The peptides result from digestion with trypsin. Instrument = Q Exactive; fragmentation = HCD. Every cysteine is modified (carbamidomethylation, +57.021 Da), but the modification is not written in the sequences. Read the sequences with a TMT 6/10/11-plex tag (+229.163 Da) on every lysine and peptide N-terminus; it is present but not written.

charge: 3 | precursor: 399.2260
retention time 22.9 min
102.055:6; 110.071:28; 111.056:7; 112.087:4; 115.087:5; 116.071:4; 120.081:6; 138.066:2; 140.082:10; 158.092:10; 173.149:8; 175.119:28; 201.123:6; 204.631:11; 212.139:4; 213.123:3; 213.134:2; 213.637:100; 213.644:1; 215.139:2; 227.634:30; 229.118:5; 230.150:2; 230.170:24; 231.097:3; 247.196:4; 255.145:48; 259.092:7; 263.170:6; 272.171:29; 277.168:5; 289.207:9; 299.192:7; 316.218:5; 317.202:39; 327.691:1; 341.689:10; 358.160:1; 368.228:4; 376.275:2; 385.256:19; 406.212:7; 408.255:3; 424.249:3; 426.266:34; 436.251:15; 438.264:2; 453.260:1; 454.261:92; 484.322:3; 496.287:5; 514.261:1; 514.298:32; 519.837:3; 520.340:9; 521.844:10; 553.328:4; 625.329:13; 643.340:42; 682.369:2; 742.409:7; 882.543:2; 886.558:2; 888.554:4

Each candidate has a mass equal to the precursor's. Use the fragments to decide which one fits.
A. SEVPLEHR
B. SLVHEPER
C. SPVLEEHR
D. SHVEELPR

Selected: D, SHVEELPR.

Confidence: firm
Matched peaks: y1 175.12, y2 272.17, y3 385.26, y4 514.30, y5 643.34, y6 742.41, b1 317.20, b2 454.26, b2++ 227.63, b3 553.33, b3++ 277.17, b4 682.37, b4++ 341.69, b5++ 406.21, y1-NH3 158.09, y2-NH3 255.15, y3-NH3 368.23, y4-H2O 496.29, y5-H2O 625.33, b2-H2O 436.25, a1 289.21, a2 426.27, VE-CO internal 201.12, VE internal 229.12, EE-CO internal 231.10, EE internal 259.09, VEE internal 358.16, imm(E) 102.06, imm(H) 110.07, imm(R-NH3) 112.09, cleaved tag 230.17